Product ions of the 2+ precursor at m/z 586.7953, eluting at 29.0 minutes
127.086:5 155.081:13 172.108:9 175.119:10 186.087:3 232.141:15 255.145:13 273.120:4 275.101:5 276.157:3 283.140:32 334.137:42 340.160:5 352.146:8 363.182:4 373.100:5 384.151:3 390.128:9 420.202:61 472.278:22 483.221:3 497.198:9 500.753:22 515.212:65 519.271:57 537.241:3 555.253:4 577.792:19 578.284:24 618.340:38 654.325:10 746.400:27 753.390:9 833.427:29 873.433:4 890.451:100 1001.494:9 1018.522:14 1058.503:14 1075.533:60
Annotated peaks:
m/z 175.12: y1 +R
m/z 232.14: y2 +G
m/z 363.18: y3 +M
m/z 420.20: y4 +G
m/z 519.27: y5 +V
m/z 618.34: y6 +V
m/z 746.40: y7 +Q
m/z 833.43: y8 +S
m/z 890.45: y9 +G
m/z 1018.52: y10 +Q
m/z 1075.53: y11 +G
m/z 155.08: b2 +PG
m/z 283.14: b3 +Q
m/z 340.16: b4 +G
m/z 555.25: b6 +SQ
m/z 654.33: b7 +V
m/z 753.39: b8 +V
m/z 873.43: y9-NH3
m/z 1001.49: y10-NH3
m/z 500.75: y10-H2O^2+
m/z 1058.50: y11-NH3
m/z 537.24: b6-H2O
m/z 127.09: a2
m/z 255.15: a3
m/z 577.79: parent-H2O^2+
m/z 578.28: parent-NH3^2+
m/z 186.09: int GQ
m/z 273.12: int QGS
Possible peptides:
1) PGQGSQVVGMGR (very strong, 99%)
PTMs: none | Monoisotopic mass: 1171.5768 Da | Precursor mass error: -0.6 ppm | Intensity explained: 77% | Backbone bonds with an ion: 11 of 11 | Protein: Malonyl-CoA-acyl carrier protein transacylase, mitochondrial (MCAT, Q8IVS2) | Residues: 68-79 | Taxon: Homo sapiens | Observed mass: 1171.576 Da | Order taken from the database: none

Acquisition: Sample species: Homo sapiens. Spectra were acquired by HCD fragmentation.